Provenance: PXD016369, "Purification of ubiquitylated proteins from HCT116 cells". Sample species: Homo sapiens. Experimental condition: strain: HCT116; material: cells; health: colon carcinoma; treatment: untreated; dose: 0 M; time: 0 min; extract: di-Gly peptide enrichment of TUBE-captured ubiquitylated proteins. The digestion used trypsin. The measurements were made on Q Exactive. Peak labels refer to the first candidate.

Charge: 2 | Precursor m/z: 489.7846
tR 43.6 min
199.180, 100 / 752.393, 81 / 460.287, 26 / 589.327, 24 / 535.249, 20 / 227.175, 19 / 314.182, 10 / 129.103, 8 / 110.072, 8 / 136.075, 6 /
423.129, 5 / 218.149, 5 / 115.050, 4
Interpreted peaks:
y2 +AK	218.149
y3 +K[GG]	460.287
y4 +E	589.327
y5 +Y	752.393
b2 +LI	227.175
y1-H2O	129.103
a2	199.180
internal K[GG]A	314.182
internal YEK[GG]	535.249
Y immonium	136.075
First choice: LIYEK[GG]AK
Match probability: 98%
Modifications: a diglycine remnant of ubiquitin on K5
Elemental formula: C45H75N11O13
Precursor mass error: +0.1 ppm
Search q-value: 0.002
Protein match: Large ribosomal subunit protein uL30 (RPL7, P18124)
Residues: 49-55
Protein's organism: Homo sapiens
Measured neutral mass: 977.555 Da